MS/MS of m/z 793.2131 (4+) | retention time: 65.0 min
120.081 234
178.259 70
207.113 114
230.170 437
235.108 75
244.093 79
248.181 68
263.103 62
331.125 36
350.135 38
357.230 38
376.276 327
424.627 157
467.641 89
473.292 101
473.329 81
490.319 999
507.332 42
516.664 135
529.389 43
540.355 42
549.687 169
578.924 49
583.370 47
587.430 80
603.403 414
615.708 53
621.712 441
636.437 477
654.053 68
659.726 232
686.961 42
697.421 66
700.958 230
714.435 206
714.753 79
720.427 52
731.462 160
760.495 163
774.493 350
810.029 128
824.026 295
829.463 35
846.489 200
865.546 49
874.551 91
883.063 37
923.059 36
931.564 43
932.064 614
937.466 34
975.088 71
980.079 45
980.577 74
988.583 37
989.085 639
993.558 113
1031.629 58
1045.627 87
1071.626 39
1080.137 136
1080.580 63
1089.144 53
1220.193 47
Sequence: (+229.16)-K(+229.16)IK(+229.16)VDEFVTDNLSFDQINK(+229.16) (confidence 0.99)
Formula: C133[13C]16H241N29[15N]4O41
Theoretical neutral mass: 3168.8206 Da
Error: +0.9 ppm
Explained intensity: 87%
Bonds covered: 17 of 18
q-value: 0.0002
Source protein: S-(hydroxymethyl)glutathione dehydrogenase (Adh5, A0A061ILB4)
Position in protein: 339-357
Taxon: Cricetulus griseus
Measured neutral mass: 3168.823 Da
Fragment matches: y2 (490.319), b11²⁺ (989.085), b10²⁺ (932.064), b5²⁺ (636.437), b10³⁺ (621.712), tag ion (230.170), y3 (603.403), b7²⁺ (774.493), y1 (376.276), b8²⁺ (824.026), imm F (120.081), b11³⁺ (659.726), b6²⁺ (700.958), y4-NH3 (714.435), y5 (846.489), b8³⁺ (549.687), y4 (731.462), b5³⁺ (424.627), b13-H2O²⁺ (1080.137), b7³⁺ (516.664), internal SF-CO (207.113), y6 (993.558), y2-NH3 (473.292), b9²⁺ (874.551), b6³⁺ (467.641), b12²⁺ (1045.627), b1 (587.430), internal DQ (244.093), internal SF (235.108), b11-NH3²⁺ (980.577), b12³⁺ (697.421), y7 (1080.580), internal FD (263.103), b13²⁺ (1089.144), b9-H2O²⁺ (865.546), b4²⁺ (578.924), b9³⁺ (583.370), b15²⁺ (1220.193), b11-H2O²⁺ (980.079), b3²⁺ (529.389), internal SFD (350.135), internal TDN (331.125), b10-H2O²⁺ (923.059), y5-NH3 (829.463)

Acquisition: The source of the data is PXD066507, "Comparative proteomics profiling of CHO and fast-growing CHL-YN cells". Organism of origin: Cricetulus griseus. The protease here was trypsin. The mass spectrometer used was Orbitrap Fusion Lumos, with HCD as the fragmentation method.